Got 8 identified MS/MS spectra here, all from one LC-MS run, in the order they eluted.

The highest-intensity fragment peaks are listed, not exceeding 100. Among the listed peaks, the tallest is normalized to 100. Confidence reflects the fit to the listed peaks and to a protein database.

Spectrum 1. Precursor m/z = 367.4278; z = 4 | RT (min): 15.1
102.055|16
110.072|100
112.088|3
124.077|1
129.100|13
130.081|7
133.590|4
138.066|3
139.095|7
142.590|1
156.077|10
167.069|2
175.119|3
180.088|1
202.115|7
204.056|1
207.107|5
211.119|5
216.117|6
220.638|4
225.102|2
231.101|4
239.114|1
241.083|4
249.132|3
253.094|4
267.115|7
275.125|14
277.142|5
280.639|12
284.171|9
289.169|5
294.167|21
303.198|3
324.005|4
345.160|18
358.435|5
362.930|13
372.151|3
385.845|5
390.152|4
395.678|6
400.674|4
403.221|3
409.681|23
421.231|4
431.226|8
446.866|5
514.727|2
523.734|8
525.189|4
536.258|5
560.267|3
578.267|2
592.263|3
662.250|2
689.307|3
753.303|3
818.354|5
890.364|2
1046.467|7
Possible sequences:
1) RHHEEEIDHHK, 0.99
Fragment assignments: Imm-H 110.072, b(6)++ 409.681, b(2) 294.167, b(5)++ 345.160, Imm-E 102.055, internal-HH 275.125, b(4)++ 280.639, y(2) 284.171, b(8)++ 523.734, b(3) 431.226, b(8) 1046.467, b(3)++ 216.117, y(3)++ 211.119, b(2)-NH3 277.142, b(6) 818.354, y(4) 536.258, y(3) 421.231, internal-DH 253.094, internal-DHH 390.152, b(6)-H2O++ 400.674, Imm-R-NH3 112.088, y(3)-H2O 403.221, b(4) 560.267, b(9)++ 592.263, b(5) 689.307, y(9)-H2O++ 578.267, b(8)-H2O++ 514.727, y(2)++ 142.590

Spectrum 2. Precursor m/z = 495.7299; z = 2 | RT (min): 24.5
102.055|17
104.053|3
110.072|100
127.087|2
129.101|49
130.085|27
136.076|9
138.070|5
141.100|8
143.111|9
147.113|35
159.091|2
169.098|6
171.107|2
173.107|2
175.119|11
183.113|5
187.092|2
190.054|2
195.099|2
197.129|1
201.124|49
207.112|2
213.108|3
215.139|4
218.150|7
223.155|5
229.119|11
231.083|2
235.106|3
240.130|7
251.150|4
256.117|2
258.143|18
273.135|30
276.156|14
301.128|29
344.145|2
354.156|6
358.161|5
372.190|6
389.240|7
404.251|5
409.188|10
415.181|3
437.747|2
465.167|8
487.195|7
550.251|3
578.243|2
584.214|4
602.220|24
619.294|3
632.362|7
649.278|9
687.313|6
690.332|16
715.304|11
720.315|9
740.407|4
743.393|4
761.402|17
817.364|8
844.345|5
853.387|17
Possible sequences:
1) HYADDLEK, 0.99
Fragment assignments: Imm-H 110.072, y(1)-H2O 129.101, y(1) 147.113, a(2) 273.135, b(2) 301.128, y(1)-NH3 130.085, b(5) 602.220, y(2)-H2O 258.143, Imm-E 102.055, y(7) 853.387, y(6) 690.332, y(2) 276.156, b(6) 715.304, Imm-Y 136.076, b(4) 487.195, y(3) 389.240, a(6) 687.313, b(3)-H2O 354.156, b(7) 844.345, b(5)-H2O 584.214, internal-ADDL 415.181, internal-YA 235.106, y(5) 619.294, internal-YA-CO 207.112, internal-DDL 344.145
Looks chimeric with: DLEEVKEK [z=2] - b(2) 229.119, b(3) 358.161, y(3) 404.251, y(5) 632.362, y(6) 761.402

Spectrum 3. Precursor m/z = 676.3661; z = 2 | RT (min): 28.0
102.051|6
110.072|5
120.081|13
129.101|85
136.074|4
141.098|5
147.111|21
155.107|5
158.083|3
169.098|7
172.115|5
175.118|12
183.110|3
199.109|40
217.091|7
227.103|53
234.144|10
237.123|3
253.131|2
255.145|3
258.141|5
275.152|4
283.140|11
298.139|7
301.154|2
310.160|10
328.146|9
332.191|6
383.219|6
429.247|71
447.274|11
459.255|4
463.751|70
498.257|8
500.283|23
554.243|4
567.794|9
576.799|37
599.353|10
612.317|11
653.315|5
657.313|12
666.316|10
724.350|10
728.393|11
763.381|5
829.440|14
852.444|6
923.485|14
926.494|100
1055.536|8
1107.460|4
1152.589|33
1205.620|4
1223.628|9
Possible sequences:
1) KAPEPTEVAPGQK, 0.99
Fragment assignments: y(9) 926.494, y(1)-H2O 129.101, y(4) 429.247, y(9)++ 463.751, internal-PE 227.103, internal-PT 199.109, y(11)++ 576.799, y(11) 1152.589, y(5) 500.283, y(1) 147.111, y(8) 829.440, b(9) 923.485, y(12)++ 612.317, y(7) 728.393, internal-PGQ 283.140, y(6) 599.353, y(12) 1223.628, y(11)-H2O++ 567.794, y(10) 1055.536, internal-PTEVA 498.257, internal-APE 298.139, internal-AP 169.098, y(3) 332.191, b(8) 852.444, internal-PEPTEV 653.315, b(12) 1205.620, internal-PEPTE 554.243, b(2)-NH3 183.110

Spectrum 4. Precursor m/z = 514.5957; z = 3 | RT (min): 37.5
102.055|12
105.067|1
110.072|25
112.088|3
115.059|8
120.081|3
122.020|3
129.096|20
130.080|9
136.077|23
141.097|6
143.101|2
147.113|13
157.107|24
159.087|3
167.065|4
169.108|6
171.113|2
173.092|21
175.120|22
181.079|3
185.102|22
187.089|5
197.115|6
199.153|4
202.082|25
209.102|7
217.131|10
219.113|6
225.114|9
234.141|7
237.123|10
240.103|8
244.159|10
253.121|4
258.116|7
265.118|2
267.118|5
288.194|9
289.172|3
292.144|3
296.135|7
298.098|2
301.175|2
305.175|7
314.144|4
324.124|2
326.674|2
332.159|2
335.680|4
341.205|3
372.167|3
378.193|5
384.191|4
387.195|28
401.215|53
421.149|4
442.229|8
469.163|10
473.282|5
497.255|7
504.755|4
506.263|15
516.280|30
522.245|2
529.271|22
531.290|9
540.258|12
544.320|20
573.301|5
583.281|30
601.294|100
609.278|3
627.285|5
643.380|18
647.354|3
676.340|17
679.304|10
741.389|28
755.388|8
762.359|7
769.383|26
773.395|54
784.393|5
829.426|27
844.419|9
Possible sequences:
1) RLEDSPAPFSHASK, 0.99
Fragment assignments: b(5) 601.294, y(7) 773.395, b(5)-H2O 583.281, a(7) 741.389, y(7)++ 387.195, b(7) 769.383, Imm-H 110.072, y(5) 529.271, y(6) 676.340, y(1) 147.113, internal-PFSHA 540.258, Imm-E 102.055, y(8) 844.419, y(7)-H2O 755.388, internal-SHA 296.135, y(2) 234.141, a(5) 573.301, internal-PFSHAS 627.285, y(7)-H2O++ 378.193, internal-FSH 372.167, Imm-R-NH3 112.088, Imm-F 120.081, b(5)-H2O++ 292.144, internal-PFS 332.159

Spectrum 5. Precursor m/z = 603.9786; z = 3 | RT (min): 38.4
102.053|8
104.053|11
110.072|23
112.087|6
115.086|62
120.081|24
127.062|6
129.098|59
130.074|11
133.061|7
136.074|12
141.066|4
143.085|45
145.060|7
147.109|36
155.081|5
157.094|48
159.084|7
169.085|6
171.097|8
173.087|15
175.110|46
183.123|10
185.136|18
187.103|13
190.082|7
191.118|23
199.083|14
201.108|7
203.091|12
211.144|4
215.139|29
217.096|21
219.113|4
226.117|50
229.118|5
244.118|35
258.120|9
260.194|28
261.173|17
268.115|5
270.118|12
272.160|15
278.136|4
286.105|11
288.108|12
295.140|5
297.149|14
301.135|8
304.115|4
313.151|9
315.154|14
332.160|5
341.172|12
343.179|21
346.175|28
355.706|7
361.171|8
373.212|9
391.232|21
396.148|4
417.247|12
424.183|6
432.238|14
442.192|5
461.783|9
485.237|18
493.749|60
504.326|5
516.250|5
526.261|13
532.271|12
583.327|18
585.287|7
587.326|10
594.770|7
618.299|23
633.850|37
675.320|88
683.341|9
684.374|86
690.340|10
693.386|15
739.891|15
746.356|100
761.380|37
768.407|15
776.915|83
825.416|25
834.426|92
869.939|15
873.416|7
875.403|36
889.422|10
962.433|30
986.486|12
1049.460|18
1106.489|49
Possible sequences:
1) AADGQTTNEVLGPQRPR, 0.99
Fragment assignments: y(15)++ 834.426, y(12)++ 684.374, y(14)++ 776.915, a(2) 115.086, y(11)++ 633.850, y(15)-H2O++ 825.416, y(10)++ 583.327, y(6)-NH3 693.386, y(16)++ 869.939, y(14)-NH3++ 768.407, y(13)-NH3++ 739.891, y(8)++ 461.783, y(6)++ 355.706, Imm-R-NH3 112.087
Looks chimeric with: VGSSEAGGEAWR [z=2] - y(3) 432.238, y(5) 618.299, y(6) 675.320, y(7) 746.356, y(8) 875.403, y(9) 962.433, y(10) 1049.460, y(11) 1106.489

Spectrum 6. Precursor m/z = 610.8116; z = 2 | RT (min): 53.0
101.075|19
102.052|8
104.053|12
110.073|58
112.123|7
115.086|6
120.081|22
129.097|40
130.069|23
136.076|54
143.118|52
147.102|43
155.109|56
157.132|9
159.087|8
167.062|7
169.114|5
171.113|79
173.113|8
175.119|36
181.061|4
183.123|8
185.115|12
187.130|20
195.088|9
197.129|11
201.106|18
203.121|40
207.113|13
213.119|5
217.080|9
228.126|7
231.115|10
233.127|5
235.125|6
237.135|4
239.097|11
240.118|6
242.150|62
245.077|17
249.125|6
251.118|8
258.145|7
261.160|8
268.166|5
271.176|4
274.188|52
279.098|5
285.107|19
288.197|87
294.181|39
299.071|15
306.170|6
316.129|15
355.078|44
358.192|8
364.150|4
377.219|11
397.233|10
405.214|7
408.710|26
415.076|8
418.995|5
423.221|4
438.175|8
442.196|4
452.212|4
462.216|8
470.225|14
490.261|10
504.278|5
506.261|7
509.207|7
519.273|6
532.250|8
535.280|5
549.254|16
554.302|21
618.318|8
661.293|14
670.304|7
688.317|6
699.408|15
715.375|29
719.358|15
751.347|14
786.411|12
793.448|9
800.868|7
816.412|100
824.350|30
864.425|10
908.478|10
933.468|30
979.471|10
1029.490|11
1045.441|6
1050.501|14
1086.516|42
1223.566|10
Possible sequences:
1) VAAYPGISDAEK, 0.99
Fragment assignments: y(8) 816.412, b(2) 171.113, b(3) 242.150, Imm-Y 136.076, a(2) 143.118, y(8)++ 408.710, y(5) 549.254, y(7) 719.358, internal-PGISD 470.225, y(10) 1050.501, a(4) 377.219, y(9) 979.471, y(4) 462.216, y(2)-H2O 258.145, b(4) 405.214, internal-PGI 268.166

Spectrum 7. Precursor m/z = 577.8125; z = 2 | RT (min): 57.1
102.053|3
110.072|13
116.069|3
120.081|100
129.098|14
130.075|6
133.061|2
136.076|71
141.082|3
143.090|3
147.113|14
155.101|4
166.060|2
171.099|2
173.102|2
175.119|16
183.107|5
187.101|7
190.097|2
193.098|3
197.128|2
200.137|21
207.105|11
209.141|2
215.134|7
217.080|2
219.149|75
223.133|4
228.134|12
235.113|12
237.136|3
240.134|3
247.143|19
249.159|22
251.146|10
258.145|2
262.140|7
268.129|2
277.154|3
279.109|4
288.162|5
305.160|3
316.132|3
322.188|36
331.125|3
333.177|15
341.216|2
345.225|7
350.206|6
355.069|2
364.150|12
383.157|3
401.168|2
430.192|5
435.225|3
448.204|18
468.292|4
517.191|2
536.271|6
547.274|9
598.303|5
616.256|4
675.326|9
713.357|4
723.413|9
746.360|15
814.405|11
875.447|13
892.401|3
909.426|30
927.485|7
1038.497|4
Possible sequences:
1) NLITDVSQHK, 0.90
Fragment assignments: a(2) 200.137, y(1) 147.113, Imm-H 110.072, b(2) 228.134, y(7) 814.405, y(8) 927.485, y(6) 713.357, b(3) 341.216

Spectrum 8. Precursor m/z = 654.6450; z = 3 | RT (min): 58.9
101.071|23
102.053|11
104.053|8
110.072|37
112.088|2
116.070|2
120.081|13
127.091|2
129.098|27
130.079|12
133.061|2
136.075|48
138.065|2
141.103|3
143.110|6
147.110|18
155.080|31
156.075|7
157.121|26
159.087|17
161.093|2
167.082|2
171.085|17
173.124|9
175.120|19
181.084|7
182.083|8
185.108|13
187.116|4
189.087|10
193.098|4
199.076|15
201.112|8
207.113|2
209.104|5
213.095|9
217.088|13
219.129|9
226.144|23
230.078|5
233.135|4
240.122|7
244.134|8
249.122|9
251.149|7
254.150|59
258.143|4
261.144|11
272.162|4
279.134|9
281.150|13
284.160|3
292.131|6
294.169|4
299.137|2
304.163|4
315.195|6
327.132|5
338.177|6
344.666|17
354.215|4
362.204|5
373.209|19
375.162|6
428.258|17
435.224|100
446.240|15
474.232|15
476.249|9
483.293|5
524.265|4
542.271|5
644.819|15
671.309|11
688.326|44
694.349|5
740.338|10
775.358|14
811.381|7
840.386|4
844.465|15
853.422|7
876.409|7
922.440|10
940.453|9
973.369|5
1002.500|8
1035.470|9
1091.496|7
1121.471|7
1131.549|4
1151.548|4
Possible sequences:
1) ESIYQHLSQTSPDNTNK, 0.90
Fragment assignments: Imm-Y 136.075, y(6) 688.326, Imm-H 110.072, Imm-Q 101.071, y(6)++ 344.666, y(7) 775.358, y(6)-NH3 671.309, b(6)-H2O 740.338, a(2) 189.087, y(4) 476.249, b(8)-H2O 940.453, y(10) 1091.496, b(7)-H2O 853.422, y(8) 876.409, internal-IYQH 542.271, y(3) 362.204, internal-PDN 327.132

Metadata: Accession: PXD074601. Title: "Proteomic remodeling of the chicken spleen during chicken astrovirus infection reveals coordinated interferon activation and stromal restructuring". Source species: Gallus gallus. Sample conditions: strain: specific-pathogen-free White Leghorn; material: spleen; time: 4 days post-infection. The digest was prepared with trypsin. Mass spectrometer: Q Exactive.